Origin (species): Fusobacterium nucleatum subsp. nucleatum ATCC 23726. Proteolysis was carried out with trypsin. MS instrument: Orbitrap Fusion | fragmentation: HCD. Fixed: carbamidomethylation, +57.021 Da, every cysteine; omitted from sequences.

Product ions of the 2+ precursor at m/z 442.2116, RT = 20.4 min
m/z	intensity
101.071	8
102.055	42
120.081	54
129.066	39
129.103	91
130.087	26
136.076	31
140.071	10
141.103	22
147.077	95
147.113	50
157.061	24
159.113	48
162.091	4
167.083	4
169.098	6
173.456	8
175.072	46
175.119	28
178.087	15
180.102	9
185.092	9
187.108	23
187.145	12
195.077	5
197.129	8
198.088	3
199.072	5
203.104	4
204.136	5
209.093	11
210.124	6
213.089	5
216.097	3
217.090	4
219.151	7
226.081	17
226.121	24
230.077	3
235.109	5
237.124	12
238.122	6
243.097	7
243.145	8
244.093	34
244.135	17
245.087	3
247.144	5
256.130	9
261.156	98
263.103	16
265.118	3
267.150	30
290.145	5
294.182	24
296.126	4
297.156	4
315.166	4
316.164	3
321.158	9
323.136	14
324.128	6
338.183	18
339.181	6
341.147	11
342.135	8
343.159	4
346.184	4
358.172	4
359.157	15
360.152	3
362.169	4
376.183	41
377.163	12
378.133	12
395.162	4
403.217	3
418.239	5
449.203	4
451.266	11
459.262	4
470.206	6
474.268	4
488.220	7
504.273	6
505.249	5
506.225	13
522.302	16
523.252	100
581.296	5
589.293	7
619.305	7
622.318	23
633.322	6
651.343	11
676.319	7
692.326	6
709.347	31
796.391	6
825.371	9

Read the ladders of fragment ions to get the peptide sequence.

Converting the precursor at m/z 442.2116 (2+) to neutral mass gives 882.409 Da.

y fragments, read from the C-terminus, starting with one water and one proton (19.018):
y1 147.113: +128.095 = K
y2 261.156: +114.043 = N
y3 376.183: +115.027 = D
y4 523.252: +147.069 = F
y5 622.318: +99.066 = V
y6 709.347: +87.029 = S
y7 796.391: +87.044 = S
Subtract the last y ion from the whole peptide (MH+): 87.02 = S

The sequence assigned to this spectrum is SSSVFDNK, and its computed mass is 882.408 Da.

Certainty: 99%
Fragment matches: 120.08 -> F immonium, 129.10 -> y1-H2O, 130.09 -> y1-NH3, 147.08 -> a2, 147.11 -> y1, 157.06 -> b2-H2O, 159.11 -> internal-SV-CO, 169.10 -> internal-SV-H2O, 175.07 -> b2, 187.11 -> internal-SV, 219.15 -> internal-VF-CO, 230.08 -> internal-DN, 235.11 -> internal-FD-CO, 243.15 -> y2-H2O, 244.09 -> b3-H2O, 247.14 -> internal-VF, 261.16 -> y2, 263.10 -> internal-FD, 343.16 -> b4-H2O, 358.17 -> y3-H2O, 359.16 -> y3-NH3, 362.17 -> internal-VFD, 376.18 -> y3, 449.20 -> internal-SVFD, 506.23 -> y4-NH3, 523.25 -> y4, 622.32 -> y5, 692.33 -> y6-NH3, 709.35 -> y6, 796.39 -> y7